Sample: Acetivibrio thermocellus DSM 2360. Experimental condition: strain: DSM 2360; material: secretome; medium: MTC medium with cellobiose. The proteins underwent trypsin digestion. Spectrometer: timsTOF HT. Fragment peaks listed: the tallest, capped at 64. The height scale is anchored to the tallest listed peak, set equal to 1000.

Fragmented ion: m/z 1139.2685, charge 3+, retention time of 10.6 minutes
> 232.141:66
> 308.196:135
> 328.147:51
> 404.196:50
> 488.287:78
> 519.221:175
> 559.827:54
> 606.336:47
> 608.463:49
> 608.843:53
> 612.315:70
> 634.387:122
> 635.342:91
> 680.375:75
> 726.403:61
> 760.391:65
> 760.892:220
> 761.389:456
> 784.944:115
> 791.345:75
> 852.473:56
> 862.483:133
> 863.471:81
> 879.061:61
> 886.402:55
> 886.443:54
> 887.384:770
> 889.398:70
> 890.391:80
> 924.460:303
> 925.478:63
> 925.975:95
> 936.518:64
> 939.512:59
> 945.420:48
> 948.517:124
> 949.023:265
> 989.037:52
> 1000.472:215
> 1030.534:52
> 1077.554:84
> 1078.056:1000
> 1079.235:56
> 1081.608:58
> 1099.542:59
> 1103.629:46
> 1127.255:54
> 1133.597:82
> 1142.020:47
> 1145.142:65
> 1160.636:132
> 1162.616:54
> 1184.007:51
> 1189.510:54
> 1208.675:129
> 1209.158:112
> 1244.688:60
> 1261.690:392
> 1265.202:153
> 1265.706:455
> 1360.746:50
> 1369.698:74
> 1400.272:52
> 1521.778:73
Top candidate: AKPAFYAIVNSVPPLPTEPPVQVIPGDVN[Deamidated]GDGR - good, 90%
Mods: deamidation on N29; Molecular formula: C156H243N39O47; Theoretical neutral mass: 3414.7824 Da; Precursor mass error: +0.4 ppm; Matched intensity: 58%; Bond coverage: 12 of 32; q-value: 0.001
Labelled peaks: 232.141: y2+ +GR; 404.196: y4+ +GD; 519.221: y5+ +N[Deamidated]; 887.384: y9+; 1000.472: y10+ +I; 1099.542: y11+ +V; 760.892: y15++; 924.460: y18++ +PTE; 1078.056: y21++ +PPL; 1369.698: y27++; 862.483: b8+; 1162.616: b11+ +VNS; 1261.690: b12+ +V; 784.944: b15++ +PPL; 948.517: b18++ +PTE; 1208.675: b23++; 1265.202: b24++ +I; 1244.688: b12-NH3+; 939.512: b18-H2O++; 1133.597: p-NH3+++; 308.196: int. PPL; 328.147: int. PTE; 635.342: int. PPLPTE; 949.023: b18++ iso1